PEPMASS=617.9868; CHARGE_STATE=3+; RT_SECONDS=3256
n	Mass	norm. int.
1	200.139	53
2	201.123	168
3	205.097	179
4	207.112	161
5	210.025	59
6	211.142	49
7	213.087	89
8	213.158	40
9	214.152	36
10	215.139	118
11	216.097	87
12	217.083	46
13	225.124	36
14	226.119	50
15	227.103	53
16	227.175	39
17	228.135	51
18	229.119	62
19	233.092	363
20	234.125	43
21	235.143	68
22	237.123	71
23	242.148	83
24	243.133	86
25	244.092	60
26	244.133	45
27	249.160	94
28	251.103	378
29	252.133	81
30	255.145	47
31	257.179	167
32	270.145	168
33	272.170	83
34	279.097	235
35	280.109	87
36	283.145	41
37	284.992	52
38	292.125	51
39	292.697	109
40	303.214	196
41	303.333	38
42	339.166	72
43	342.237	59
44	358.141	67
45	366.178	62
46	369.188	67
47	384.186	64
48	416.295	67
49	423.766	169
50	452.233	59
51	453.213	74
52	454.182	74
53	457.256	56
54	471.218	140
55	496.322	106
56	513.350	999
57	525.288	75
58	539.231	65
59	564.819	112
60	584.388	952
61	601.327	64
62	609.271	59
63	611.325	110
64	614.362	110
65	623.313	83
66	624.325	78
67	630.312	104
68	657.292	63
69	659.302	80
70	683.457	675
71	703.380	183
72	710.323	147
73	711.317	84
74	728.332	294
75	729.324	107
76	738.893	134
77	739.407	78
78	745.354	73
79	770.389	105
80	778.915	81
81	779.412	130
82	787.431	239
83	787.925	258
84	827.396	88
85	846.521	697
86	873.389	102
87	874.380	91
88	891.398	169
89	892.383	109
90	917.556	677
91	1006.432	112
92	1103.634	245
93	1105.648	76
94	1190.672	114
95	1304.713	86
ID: YDPATNSWAYVAPLKR (prob. 99%)
Modifications: none; Monoisotopic mass: 1850.9315 Da; Cleavages seen: 13 of 15; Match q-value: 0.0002; Measured neutral mass: 1850.939 Da; Residues whose order the peaks leave open: Y1-D2, K15-R16
Ion assignments: 513.350: y4, 584.388: y5, 846.521: y7, 917.556: y8, 683.457: y6, 251.103: a2, 1103.634: y9, 787.431: y14^2, 279.097: b2, 303.214: y2, 703.380: y12^2, 423.766: y7^2, 270.145: internal-PAT, 257.179: y4^2, 471.218: internal-PATNS, 738.893: y13^2, 779.412: y14-NH3^2+i, 1190.672: y10, 1006.432: b9, 292.697: y5^2, 496.322: y4-NH3, 213.087: internal-DP, 216.097: internal-TN, 1304.713: y11, 252.133: internal-PAT-H2O, 778.915: y14-NH3^2, 525.288: y14^3, 416.295: y3, 358.141: b3-H2O, 384.186: internal-PATN, 342.237: y6^2, 200.139: y3-NH3^2, 211.142: internal-PL

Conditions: The material is from Homo sapiens. Conditions of this sample: strain: HEK293T; material: cells; genotype: wild type. The proteins underwent trypsin digestion. Spectra were acquired by HCD fragmentation; the instrument was Q Exactive.